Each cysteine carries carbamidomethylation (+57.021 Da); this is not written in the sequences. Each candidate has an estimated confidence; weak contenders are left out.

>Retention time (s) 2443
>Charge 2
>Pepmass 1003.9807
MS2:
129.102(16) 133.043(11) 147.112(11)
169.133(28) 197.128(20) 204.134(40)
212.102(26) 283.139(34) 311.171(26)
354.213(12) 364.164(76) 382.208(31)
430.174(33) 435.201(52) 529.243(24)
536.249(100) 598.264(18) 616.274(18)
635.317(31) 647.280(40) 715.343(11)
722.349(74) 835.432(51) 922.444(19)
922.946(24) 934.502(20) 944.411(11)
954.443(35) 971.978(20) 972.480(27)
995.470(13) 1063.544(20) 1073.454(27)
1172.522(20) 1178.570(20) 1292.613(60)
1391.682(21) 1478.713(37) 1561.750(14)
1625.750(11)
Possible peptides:
1. VPNAM[Oxidation]SVNDEVLSVTACGK (near certain, 99%)
Protein: Murinoglobulin-1 (Mug1, P28665)
Protein's organism: Mus musculus
Order not fixed by the main ion series: none
Interpreted peaks: 129.102 [y1-H2O], 133.043 [immonium C(cam)], 147.112 [y1], 169.133 [a2], 197.128 [b2], 204.134 [y2], 212.102 [internal-PN], 283.139 [internal-PNA], 311.171 [b3], 354.213 [a4], 364.164 [y3], 382.208 [b4], 430.174 [internal-PNAM[Oxidation]], 435.201 [y4], 529.243 [b5], 536.249 [y5], 598.264 [b6-H2O], 616.274 [b6], 635.317 [y6], 715.343 [b7], 722.349 [y7], 835.432 [y8], 922.444 [y18-CH4SO++], 922.946 [y18-CH4SO++ 13C], 934.502 [y9], 944.411 [b9], 954.443 [y18++], 971.978 [parent-CH4SO++], 972.480 [parent-CH4SO++ 13C], 995.470 [parent-NH3++], 1063.544 [y10], 1073.454 [b10], 1172.522 [b11], 1178.570 [y11], 1292.613 [y12], 1391.682 [y13], 1478.713 [y14], 1561.750 [y15-CH4SO], 1625.750 [y15]

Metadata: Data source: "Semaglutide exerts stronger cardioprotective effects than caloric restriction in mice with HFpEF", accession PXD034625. Taxon: Mus musculus. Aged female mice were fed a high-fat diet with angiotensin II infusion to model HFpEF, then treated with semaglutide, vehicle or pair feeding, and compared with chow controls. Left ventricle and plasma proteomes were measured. The sample: material: blood plasma. The proteins had been digested by trypsin. Method used for fragmentation: HCD.